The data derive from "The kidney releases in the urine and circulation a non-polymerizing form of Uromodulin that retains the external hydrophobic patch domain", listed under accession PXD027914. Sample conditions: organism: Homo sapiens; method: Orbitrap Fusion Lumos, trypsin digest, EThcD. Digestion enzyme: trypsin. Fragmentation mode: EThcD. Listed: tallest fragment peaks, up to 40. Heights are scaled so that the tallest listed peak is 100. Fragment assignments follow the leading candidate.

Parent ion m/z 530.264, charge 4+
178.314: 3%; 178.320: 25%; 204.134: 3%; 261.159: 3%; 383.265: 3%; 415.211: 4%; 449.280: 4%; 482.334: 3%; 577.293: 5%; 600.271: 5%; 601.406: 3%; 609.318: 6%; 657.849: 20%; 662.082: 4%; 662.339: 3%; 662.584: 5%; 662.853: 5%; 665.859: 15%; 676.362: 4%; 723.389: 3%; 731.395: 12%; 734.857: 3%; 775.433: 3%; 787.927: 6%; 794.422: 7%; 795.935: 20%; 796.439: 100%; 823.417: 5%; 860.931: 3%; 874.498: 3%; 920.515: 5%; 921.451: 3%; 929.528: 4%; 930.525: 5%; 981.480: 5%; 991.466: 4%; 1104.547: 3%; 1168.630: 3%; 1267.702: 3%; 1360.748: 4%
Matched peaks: 860.93 is y14^2, 600.27 is z9^2, 734.86 is z12^2 +VGL, 921.45 is z15^2 +HHV, 415.21 is c3 +M(ox)IH, 920.52 is c8, 1168.63 is c10 +FT, 823.42 is c14^2
ID: M(ox)IHHVVGLFTHPDQEWR
Conf.: probable, 90%
Formula: C96H140N28O25S; Monoisotopic mass: 2117.0265 Da; Backbone bonds with an ion: 6 of 16; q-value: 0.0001; Observed mass: 2117.027 Da; Residues the ladder does not order: M1-I2, H4-V5, V6-L8, F9-T10, H11-Q14, E15-R17